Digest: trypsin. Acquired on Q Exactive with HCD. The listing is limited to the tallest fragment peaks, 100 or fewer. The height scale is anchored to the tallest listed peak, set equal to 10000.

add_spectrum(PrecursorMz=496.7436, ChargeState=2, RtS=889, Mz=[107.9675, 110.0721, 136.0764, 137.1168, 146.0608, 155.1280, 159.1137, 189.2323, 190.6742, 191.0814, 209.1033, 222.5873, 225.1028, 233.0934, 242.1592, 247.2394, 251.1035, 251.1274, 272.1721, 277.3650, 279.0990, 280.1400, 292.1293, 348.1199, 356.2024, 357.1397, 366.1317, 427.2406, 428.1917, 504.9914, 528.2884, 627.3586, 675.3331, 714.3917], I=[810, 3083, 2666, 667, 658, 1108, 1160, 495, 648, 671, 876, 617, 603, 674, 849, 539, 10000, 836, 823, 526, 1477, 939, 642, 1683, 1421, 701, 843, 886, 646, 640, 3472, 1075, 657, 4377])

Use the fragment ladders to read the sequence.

The 2+ precursor at m/z 496.7436 corresponds to a neutral mass of 991.473 Da.

In the y series, reading runs from the C-terminus and begins at water plus a proton (19.018):
y1 155.1280: +136.1102 = K(+8.01)
y2 242.1592: +87.0312 = S
y3 356.2024: +114.0432 = N
y4 427.2406: +71.0382 = A
y5 528.2884: +101.0478 = T
y6 627.3586: +99.0702 = V
y7 714.3917: +87.0331 = S
Intact peptide (MH+) less the final y ion: 278.09 = tentatively D + Y, or M + M(+15.99), order unknown

Beginning at a proton (1.007), read the b ions from the N-terminus:
b2 279.0990: +278.0917 = tentatively D + Y, or F + M, or M + M(+15.99), order unknown
b3 366.1317: +87.0327 = S

Combined: [278.0917 Da]SVTANSK[Label:13C(6)15N(2)]. These steps give only the mass of each gap.

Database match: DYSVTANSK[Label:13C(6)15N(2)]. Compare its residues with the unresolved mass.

DY weighs 278.090, for the gap of 278.0917.
Its calculated mass is 991.470 Da, and the precursor gives 991.473.

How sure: 0.99
Marked peaks:
136.08: immonium Y
137.12: y1-H2O
155.13: y1
242.16: y2
251.10: a2
279.10: b2
348.12: b3-H2O
356.20: y3
366.13: b3
427.24: y4
528.29: y5
627.36: y6
714.39: y7